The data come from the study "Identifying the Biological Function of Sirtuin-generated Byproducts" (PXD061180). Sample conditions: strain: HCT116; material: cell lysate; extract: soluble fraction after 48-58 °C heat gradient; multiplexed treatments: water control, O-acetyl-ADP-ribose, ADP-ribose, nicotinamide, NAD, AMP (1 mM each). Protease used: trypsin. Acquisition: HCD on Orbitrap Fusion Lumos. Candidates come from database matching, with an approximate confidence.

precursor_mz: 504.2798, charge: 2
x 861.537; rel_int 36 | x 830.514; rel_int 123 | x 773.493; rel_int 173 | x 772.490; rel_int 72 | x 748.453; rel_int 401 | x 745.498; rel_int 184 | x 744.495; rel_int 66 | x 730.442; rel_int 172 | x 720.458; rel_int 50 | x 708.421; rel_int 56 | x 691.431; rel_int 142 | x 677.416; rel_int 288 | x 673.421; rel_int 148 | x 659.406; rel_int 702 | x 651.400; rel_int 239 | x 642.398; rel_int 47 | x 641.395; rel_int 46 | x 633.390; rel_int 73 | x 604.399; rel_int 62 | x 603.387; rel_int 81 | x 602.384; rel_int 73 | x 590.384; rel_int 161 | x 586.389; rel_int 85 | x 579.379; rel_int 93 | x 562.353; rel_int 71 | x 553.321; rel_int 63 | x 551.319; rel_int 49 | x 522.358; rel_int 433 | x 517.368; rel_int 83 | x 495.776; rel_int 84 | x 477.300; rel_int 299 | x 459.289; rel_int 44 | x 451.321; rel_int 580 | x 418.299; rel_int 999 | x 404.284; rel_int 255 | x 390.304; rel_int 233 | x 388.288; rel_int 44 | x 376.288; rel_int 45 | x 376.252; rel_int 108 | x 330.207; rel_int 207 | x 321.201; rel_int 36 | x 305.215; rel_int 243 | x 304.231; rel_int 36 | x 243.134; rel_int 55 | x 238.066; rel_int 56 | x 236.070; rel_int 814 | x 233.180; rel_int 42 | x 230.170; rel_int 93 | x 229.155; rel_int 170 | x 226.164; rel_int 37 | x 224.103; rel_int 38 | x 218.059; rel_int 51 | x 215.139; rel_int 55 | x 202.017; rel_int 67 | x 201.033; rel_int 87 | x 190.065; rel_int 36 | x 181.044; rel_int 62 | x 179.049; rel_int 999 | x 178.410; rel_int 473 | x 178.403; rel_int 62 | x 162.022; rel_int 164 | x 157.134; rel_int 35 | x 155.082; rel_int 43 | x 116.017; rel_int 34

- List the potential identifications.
  [+304.2071]-LPSGLGC[+57.0215] (confidence 95%)

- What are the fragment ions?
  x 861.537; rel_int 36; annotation unassigned | x 830.514; rel_int 123; annotation unassigned | x 773.493; rel_int 173; annotation unassigned | x 772.490; rel_int 72; annotation b5 | x 748.453; rel_int 401; annotation unassigned | x 745.498; rel_int 184; annotation unassigned | x 744.495; rel_int 66; annotation a5 | x 730.442; rel_int 172; annotation unassigned | x 720.458; rel_int 50; annotation unassigned | x 708.421; rel_int 56; annotation unassigned | x 691.431; rel_int 142; annotation unassigned | x 677.416; rel_int 288; annotation unassigned | x 673.421; rel_int 148; annotation unassigned | x 659.406; rel_int 702; annotation b4 | x 651.400; rel_int 239; annotation unassigned | x 642.398; rel_int 47; annotation unassigned | x 641.395; rel_int 46; annotation b4-H2O | x 633.390; rel_int 73; annotation unassigned | x 604.399; rel_int 62; annotation unassigned | x 603.387; rel_int 81; annotation unassigned | x 602.384; rel_int 73; annotation b3 | x 590.384; rel_int 161; annotation unassigned | x 586.389; rel_int 85; annotation unassigned | x 579.379; rel_int 93; annotation unassigned | x 562.353; rel_int 71; annotation unassigned | x 553.321; rel_int 63; annotation unassigned | x 551.319; rel_int 49; annotation unassigned | x 522.358; rel_int 433; annotation unassigned | x 517.368; rel_int 83; annotation unassigned | x 495.776; rel_int 84; annotation unassigned | x 477.300; rel_int 299; annotation unassigned | x 459.289; rel_int 44; annotation unassigned | x 451.321; rel_int 580; annotation unassigned | x 418.299; rel_int 999; annotation b1 | x 404.284; rel_int 255; annotation unassigned | x 390.304; rel_int 233; annotation a1 | x 388.288; rel_int 44; annotation unassigned | x 376.288; rel_int 45; annotation unassigned | x 376.252; rel_int 108; annotation unassigned | x 330.207; rel_int 207; annotation unassigned | x 321.201; rel_int 36; annotation unassigned | x 305.215; rel_int 243; annotation intact tag | x 304.231; rel_int 36; annotation unassigned | x 243.134; rel_int 55; annotation unassigned | x 238.066; rel_int 56; annotation unassigned | x 236.070; rel_int 814; annotation y2 | x 233.180; rel_int 42; annotation unassigned | x 230.170; rel_int 93; annotation unassigned | x 229.155; rel_int 170; annotation unassigned | x 226.164; rel_int 37; annotation unassigned | x 224.103; rel_int 38; annotation unassigned | x 218.059; rel_int 51; annotation y2-H2O | x 215.139; rel_int 55; annotation unassigned | x 202.017; rel_int 67; annotation unassigned | x 201.033; rel_int 87; annotation unassigned | x 190.065; rel_int 36; annotation unassigned | x 181.044; rel_int 62; annotation unassigned | x 179.049; rel_int 999; annotation y1 | x 178.410; rel_int 473; annotation unassigned | x 178.403; rel_int 62; annotation unassigned | x 162.022; rel_int 164; annotation unassigned | x 157.134; rel_int 35; annotation unassigned | x 155.082; rel_int 43; annotation unassigned | x 116.017; rel_int 34; annotation unassigned